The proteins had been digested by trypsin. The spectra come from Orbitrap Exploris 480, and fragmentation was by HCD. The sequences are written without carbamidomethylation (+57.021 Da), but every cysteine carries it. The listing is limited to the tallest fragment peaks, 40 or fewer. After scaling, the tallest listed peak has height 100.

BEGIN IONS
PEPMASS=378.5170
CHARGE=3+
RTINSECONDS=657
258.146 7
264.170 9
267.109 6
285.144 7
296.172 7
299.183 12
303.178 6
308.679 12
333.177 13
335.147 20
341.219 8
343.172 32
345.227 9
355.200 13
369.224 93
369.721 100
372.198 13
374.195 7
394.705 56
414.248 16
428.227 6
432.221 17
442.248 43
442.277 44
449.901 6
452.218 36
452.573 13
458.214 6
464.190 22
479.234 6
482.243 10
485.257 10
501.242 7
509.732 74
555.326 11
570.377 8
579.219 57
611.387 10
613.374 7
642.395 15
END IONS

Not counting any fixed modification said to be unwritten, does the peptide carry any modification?
No reportable modification.

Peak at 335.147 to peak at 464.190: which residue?
Observed difference: 129.043. Matching residue: glutamate (E). Residue mass: 129.043.

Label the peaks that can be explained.
335.147 y2, 343.172 b3, 414.248 a4, 442.248 b4, 464.190 y3, 555.326 b5, 579.219 y4

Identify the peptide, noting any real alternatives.
ARDVLDECR (secure)

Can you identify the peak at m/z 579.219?
At m/z 579.219 the ion is y4, which denotes the last 4 residues (DECR), charge 1+.